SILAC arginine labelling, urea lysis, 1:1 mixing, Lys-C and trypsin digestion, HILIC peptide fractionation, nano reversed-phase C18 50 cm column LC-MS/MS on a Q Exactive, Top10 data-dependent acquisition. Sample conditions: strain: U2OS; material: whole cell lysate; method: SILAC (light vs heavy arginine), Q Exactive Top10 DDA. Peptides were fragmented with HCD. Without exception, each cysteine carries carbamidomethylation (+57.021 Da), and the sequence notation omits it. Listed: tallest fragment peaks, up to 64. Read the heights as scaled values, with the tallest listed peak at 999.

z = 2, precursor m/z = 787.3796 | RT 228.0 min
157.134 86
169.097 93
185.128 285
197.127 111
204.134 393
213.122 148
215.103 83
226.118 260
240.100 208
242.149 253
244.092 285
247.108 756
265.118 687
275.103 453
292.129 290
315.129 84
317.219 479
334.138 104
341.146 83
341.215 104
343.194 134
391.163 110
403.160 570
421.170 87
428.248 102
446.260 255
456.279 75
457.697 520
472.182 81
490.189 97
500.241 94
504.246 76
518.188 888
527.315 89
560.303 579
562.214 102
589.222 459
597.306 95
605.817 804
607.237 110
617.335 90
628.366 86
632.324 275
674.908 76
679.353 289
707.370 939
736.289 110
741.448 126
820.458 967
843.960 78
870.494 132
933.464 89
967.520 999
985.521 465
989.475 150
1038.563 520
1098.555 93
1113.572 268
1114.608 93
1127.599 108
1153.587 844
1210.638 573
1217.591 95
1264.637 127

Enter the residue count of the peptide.
The peptide has 13 residues.

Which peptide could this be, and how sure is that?
1. EYQDAFLFNELKG (almost certain)

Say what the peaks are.
967.520,y8
820.458,y7
707.370,y6
518.188,b4-H2O
1153.587,y10
265.118,a2
560.303,y5
403.160,b3-H2O
1038.563,y9
317.219,y3
589.222,b5-H2O
275.103,b2-H2O
204.134,y2
292.129,internal YQ
244.092,internal QD
632.324,y11-H2O(2+)
446.260,y4
1264.637,y11-NH3
607.237,b5
391.163,internal FNE
736.289,b6-H2O
334.138,internal DAF
428.248,y4-H2O
421.170,b3
315.129,internal QDA
504.246,internal LFNE